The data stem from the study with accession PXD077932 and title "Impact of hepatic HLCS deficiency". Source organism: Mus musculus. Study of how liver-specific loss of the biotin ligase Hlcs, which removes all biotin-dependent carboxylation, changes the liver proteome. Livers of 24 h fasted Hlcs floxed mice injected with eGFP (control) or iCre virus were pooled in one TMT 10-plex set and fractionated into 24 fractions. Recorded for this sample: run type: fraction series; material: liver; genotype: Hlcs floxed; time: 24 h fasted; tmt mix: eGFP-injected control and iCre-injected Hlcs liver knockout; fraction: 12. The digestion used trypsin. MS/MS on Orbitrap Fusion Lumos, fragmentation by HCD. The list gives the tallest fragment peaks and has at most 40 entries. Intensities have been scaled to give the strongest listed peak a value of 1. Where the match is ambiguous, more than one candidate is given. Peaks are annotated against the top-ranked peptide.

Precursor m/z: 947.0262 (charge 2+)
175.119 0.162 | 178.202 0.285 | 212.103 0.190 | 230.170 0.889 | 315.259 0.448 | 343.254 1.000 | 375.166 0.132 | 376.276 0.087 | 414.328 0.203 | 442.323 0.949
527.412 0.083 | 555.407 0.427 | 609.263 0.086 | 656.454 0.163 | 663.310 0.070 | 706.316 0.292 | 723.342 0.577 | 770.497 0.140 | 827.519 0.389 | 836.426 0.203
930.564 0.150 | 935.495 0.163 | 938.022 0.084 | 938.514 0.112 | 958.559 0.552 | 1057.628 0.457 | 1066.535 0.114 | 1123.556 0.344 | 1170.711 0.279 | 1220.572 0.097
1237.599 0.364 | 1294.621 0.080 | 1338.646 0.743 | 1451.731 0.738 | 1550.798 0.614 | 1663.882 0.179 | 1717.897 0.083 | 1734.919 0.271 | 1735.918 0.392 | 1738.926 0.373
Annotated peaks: 175.119 = y1, 212.103 = int. PN, 230.170 = cleaved tag, 315.259 = a1, 343.254 = b1, 375.166 = int. PNY, 414.328 = a2, 442.323 = b2, 527.412 = a3, 555.407 = b3, 609.263 = y5-NH3, 656.454 = b4, 706.316 = y6-NH3, 723.342 = y6, 770.497 = b5, 827.519 = b6, 836.426 = y7, 930.564 = a7, 935.495 = y8, 938.022 = p-H2O++, 938.514 = p-NH3++, 958.559 = b7, 1057.628 = b8, 1066.535 = y9, 1123.556 = y10, 1170.711 = b9, 1220.572 = y11-NH3, 1237.599 = y11, 1338.646 = y12, 1451.731 = y13, 1550.798 = y14
Plausible peptides:
1. (+229.16)-LVITNGMVIPNYSSR [99%]
Modified residues: a TMT 6/10/11-plex tag on the N-terminus | Cleavages seen: 10 of 14 | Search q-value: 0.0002 | Source protein: Urocanate hydratase (Uroc1, Q8VC12) | Position in protein: 174-188 | Protein's organism: Mus musculus | Order not shown by the fragments: P10-S14